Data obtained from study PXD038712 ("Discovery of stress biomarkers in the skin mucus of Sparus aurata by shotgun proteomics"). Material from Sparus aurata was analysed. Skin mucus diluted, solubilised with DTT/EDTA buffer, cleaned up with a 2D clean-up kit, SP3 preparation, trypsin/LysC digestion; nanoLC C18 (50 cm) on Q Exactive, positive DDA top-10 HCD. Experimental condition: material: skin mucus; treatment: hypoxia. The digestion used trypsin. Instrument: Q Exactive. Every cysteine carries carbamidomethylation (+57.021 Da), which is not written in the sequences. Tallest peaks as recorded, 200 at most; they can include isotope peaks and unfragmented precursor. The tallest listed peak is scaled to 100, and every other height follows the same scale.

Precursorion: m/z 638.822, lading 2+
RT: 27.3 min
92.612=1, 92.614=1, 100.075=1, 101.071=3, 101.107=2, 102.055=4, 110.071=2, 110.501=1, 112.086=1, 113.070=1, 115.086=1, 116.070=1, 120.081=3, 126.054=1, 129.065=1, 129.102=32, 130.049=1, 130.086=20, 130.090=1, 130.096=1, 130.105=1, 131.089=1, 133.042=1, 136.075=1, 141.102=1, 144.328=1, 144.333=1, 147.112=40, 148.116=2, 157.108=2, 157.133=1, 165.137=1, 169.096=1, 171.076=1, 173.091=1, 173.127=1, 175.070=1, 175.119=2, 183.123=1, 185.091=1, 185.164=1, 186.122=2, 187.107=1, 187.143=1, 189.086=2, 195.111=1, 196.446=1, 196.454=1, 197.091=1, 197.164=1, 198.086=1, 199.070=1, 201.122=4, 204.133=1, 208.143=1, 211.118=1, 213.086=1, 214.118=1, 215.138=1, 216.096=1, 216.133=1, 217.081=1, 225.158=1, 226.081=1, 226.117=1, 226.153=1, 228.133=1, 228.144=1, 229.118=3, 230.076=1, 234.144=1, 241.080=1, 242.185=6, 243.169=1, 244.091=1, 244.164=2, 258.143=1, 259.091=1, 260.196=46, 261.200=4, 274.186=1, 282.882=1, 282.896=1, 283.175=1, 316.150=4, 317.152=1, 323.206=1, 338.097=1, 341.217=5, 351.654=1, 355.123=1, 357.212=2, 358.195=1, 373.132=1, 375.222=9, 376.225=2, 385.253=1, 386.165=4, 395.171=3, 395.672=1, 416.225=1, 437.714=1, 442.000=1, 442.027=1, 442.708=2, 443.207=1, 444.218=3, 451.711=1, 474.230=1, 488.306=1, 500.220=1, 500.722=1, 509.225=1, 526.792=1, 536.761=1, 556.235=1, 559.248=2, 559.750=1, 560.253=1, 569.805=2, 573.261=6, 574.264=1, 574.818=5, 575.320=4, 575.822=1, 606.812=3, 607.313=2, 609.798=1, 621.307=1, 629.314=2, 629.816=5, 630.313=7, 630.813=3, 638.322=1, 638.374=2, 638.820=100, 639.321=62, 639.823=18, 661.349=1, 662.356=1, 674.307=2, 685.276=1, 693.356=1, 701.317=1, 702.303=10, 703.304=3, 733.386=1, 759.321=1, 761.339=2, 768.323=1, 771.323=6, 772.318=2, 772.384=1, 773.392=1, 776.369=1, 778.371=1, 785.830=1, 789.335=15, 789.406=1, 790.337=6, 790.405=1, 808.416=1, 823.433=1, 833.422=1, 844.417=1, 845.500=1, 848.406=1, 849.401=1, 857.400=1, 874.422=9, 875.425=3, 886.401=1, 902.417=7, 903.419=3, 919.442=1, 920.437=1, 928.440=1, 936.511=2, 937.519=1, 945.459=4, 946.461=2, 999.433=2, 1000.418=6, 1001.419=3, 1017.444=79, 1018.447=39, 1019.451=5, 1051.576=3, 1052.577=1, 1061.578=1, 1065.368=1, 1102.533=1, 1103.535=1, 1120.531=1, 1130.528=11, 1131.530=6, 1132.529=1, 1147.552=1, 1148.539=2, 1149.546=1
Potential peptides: {"RASEEESIDLK": "99%"}
PTMs: none | Formula: C52H89N15O22 | Calculated monoisotopic mass: 1275.6307 Da | Intensity explained: 82% | Backbone bonds with an ion: 9 of 10 | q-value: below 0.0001 | Protein match: Actin-related protein 2/3 complex subunit (zgc:86896, A0A671UDP1) | Location: 307-317 | Precursor neutral mass: 1275.629 Da
Identified fragments: 638.820 parent(2+), 1017.444 b9, 639.321 parent(2+)+i, 260.196 y2, 147.112 y1, 1018.447 b9+i, 129.102 y1-H2O, 130.086 y1-NH3, 639.823 parent(2+)+2i, 789.335 b7, 1130.528 b10, 702.303 b6, 375.222 y3, 874.422 a8, 902.417 b8, 630.313 parent-NH3(2+), 573.261 b5, 1000.418 b9-NH3, 771.323 b7-H2O, 1131.530 b10+i, 790.337 b7+i, 242.185 y2-H2O, 629.816 parent-H2O(2+), 1019.451 b9+2i, 201.122 internal SI, 261.200 y2+i, 102.055 imm. E, 386.165 b7-H2O(2+), 316.150 internal SID, 1001.419 b9-NH3+i, 444.218 b4, 229.118 internal ID, 903.419 b8+i, 703.304 b6+i, 875.425 a8+i, 395.171 b7(2+), 630.813 parent-NH3(2+)+i, 101.107 imm. K, 357.212 y3-H2O, 674.307 a6, 148.116 y1+i, 761.339 a7, 999.433 b9-H2O, 376.225 y3+i, 189.086 internal SE-CO, 442.708 b8-H2O(2+), 173.127 internal SI-CO, 1132.529 b10+2i, 574.264 b5+i, 199.070 internal SE-H2O, 833.422 y7, 685.276 b6-NH3, 243.169 y2-NH3, 556.235 b5-NH3, 228.144 b2, 1102.533 a10, 488.306 y4, 259.091 internal EE, 451.711 b8(2+), 509.225 b9(2+), 1120.531 y10, 112.086 imm. R-NH3, 351.654 b6(2+), 317.152 internal SID+i, 241.080 internal EE-H2O, 358.195 y3-NH3, 500.722 b9-H2O(2+)+i, 217.081 internal SE, 211.118 b2-NH3, 1103.535 a10+i, 443.207 b8-H2O(2+)+i, 395.672 b7(2+)+i, 416.225 a4, 500.220 b9-H2O(2+)